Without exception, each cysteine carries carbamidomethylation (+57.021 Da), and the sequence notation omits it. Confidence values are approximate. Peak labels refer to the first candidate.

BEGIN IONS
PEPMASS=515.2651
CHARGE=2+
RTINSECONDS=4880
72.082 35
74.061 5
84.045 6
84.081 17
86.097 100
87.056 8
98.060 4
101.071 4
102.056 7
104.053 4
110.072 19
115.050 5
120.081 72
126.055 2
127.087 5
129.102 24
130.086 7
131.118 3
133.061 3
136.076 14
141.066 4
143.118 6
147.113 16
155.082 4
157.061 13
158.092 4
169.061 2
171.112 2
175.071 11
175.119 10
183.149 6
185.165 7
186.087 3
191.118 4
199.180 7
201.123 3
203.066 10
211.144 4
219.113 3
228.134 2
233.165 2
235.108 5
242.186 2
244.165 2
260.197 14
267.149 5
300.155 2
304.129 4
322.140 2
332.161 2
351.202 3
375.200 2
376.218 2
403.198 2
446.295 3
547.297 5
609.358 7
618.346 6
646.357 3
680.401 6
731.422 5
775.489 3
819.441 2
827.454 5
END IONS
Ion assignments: y1 at 147.11, y2 at 260.20, y4 at 446.30, y5 at 609.36, y6 at 680.40, y7 at 827.45, b2 at 203.07, y1-H2O at 129.10, y1-NH3 at 130.09, y2-H2O at 242.19, a2 at 175.07, a3 at 322.14, internal FA-CO at 191.12, internal FA at 219.11, internal AY at 235.11, immonium V at 72.08, immonium K-NH3 at 84.08, immonium L/I at 86.10, immonium F at 120.08, immonium Y at 136.08
Proposed sequence: SDFAYSVIK (99%)
Modifications: none
Bonds covered: 6 of 8
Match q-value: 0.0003
From protein: YdbS-like PH domain-containing protein (LOC100803562, I1J5M8)
Location: 129-137
Neutral mass: 1028.516 Da

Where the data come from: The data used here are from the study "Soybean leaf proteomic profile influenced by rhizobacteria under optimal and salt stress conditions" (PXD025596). The sample originates from Glycine max. Sample details: material: leaf; setting: growth chamber, vermiculite; time: 28 days after planting. Peptides were generated by digestion with trypsin. Spectra from Q Exactive HF.